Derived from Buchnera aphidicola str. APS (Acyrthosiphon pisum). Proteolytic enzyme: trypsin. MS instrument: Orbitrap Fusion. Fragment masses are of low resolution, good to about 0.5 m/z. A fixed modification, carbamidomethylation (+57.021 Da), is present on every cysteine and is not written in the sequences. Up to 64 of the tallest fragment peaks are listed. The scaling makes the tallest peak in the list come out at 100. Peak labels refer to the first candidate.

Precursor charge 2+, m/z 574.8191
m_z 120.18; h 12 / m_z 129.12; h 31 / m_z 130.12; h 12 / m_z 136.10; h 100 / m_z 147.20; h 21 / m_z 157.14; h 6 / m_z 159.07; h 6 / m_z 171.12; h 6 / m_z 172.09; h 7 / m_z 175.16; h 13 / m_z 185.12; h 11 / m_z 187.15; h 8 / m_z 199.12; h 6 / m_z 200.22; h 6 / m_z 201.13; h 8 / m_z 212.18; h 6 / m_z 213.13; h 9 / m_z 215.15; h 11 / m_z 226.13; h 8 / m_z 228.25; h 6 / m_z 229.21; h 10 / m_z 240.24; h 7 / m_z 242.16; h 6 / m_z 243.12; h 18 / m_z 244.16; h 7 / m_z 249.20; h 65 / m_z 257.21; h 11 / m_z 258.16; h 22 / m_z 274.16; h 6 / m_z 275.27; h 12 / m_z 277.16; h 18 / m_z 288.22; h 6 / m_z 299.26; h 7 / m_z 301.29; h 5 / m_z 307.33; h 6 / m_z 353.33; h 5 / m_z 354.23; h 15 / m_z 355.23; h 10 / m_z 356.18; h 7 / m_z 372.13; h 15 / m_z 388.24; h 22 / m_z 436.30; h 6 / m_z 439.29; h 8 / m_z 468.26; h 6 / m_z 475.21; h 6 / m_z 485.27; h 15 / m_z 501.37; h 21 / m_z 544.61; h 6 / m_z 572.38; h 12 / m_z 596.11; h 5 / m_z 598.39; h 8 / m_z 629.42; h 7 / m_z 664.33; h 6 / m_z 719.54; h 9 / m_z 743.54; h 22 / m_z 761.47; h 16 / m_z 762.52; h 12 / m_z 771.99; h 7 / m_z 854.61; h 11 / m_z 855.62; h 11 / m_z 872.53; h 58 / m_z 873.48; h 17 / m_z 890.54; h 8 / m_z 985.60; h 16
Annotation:
| m/z | ion |
|---|---|
| 147.20 | y1 |
| 275.27 | y2 |
| 501.37 | y4 |
| 629.42 | y5 |
| 743.54 | y6 |
| 872.53 | y7 |
| 985.60 | y8 |
| 277.16 | b2 |
| 761.47 | b6 |
| 129.12 | y1-H2O |
| 257.21 | y2-H2O |
| 258.16 | y2-NH3 |
| 249.20 | a2 |
| 388.24 | b3-H2O or y3 |
| 873.48 | y7 M+1 |
ID: YLENQIIQK
How sure: confident, 99%
PTMs: none
Elemental formula: C52H85N13O16
Calculated mass: 1147.6237 Da
Precursor mass error: -0.1 ppm
Explained intensity: 41%
Measured neutral mass: 1147.624 Da
Residues the ladder does not order: none